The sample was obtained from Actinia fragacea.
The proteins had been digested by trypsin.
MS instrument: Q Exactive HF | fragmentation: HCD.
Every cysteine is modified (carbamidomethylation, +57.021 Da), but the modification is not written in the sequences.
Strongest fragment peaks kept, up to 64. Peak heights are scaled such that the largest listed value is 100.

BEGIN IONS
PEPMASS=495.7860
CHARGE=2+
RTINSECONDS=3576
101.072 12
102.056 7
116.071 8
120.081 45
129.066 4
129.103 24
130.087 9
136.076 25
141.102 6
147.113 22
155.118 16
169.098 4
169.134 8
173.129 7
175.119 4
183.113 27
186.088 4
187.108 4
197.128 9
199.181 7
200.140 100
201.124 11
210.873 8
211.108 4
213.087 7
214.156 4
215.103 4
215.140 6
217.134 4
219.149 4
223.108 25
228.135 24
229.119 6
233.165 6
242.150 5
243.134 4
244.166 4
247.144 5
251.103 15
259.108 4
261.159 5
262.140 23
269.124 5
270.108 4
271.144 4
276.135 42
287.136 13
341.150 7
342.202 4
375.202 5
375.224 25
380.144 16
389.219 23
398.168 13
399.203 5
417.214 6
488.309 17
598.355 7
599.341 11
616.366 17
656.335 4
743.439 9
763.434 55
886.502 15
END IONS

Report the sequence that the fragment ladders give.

With m/z 495.7860 and charge 2+, the precursor has a neutral mass of 989.557 Da.

Starting from water plus a proton (19.018), the y series reads from the C-terminus:
y1 147.113: +128.095 = K
y2 262.140: +115.027 = D
y3 375.224: +113.084 = L/I
y4 488.309: +113.085 = L/I
y5 616.366: +128.057 = Q
y6 763.434: +147.068 = F
Spacing between the final y ion and MH+: 227.13 = a gap consistent with A + R, or L/I + N, or Q + V

Here is the b series, read from the N-terminus and starting from a proton (1.007):
b2 228.135: +227.128 = a gap consistent with A + R, or L/I + N, or Q + V
b3 375.202: +147.067 = F

Sequence with mass gaps: [227.128]FQLLDK. L = Leu or Ile.

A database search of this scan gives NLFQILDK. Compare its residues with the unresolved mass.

- NL: calculated 227.127, observed 227.128
Peptide mass: 989.555 Da (calculated).

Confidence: confident, 99%
Interpreted peaks: 101.072: imm. Q, 120.081: imm. F, 129.103: y1-H2O, 130.087: y1-NH3, 147.113: y1, 200.140: a2, 201.124: LD-CO internal, 211.108: b2-NH3, 214.156: QI-CO internal, 228.135: b2, 229.119: LD internal, 233.165: LF-CO internal, 242.150: QI internal, 261.159: LF internal, 262.140: y2, 276.135: FQ internal, 342.202: ILD internal, 375.202: b3, 375.224: y3, 389.219: LFQ internal, 488.309: y4, 598.355: y5-H2O, 599.341: y5-NH3, 616.366: y5, 763.434: y6